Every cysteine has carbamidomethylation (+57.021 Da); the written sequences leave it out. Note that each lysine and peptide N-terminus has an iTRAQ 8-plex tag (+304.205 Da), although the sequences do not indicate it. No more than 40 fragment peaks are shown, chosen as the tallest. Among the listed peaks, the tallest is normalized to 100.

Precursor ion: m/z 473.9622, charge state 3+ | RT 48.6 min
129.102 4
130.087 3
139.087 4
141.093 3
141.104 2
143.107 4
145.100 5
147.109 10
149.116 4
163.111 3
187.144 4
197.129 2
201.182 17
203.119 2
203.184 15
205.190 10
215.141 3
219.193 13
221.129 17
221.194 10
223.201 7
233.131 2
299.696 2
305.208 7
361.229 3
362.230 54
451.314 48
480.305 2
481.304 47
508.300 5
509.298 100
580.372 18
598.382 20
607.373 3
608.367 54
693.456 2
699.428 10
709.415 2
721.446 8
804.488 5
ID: GFVLTFK 0.99
PTMs: only the fixed ones
Elemental formula: C55[13C]14H110N14[15N]2O15
Theoretical neutral mass: 1418.8747 Da
Error: -7.0 ppm
Matched intensity: 70%
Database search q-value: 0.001
What each peak is:
129.102 4 ?
130.087 3 ?
139.087 4 ?
141.093 3 ?
141.104 2 ?
143.107 4 ?
145.100 5 ?
147.109 10 ?
149.116 4 ?
163.111 3 ?
187.144 4 ?
197.129 2 ?
201.182 17 ?
203.119 2 ?
203.184 15 ?
205.190 10 ?
215.141 3 ?
219.193 13 ?
221.129 17 ?
221.194 10 ?
223.201 7 ?
233.131 2 ?
299.696 2 y(2)++
305.208 7 intact tag
361.229 3 ?
362.230 54 b(1)
451.314 48 y(1)
480.305 2 ?
481.304 47 a(2)
508.300 5 ?
509.298 100 b(2)
580.372 18 a(3)
598.382 20 y(2)
607.373 3 ?
608.367 54 b(3)
693.456 2 a(4)
699.428 10 y(3)
709.415 2 ?
721.446 8 b(4)
804.488 5 b(5)-H2O

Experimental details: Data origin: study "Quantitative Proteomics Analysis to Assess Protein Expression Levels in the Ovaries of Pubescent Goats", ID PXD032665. Sample: Capra hircus. Sample conditions: strain: Anhui white goat; material: ovary; itraq mix: prepubertal and pubertal ovaries. The digest was prepared with trypsin. Tandem mass spectra were obtained on Q Exactive HF.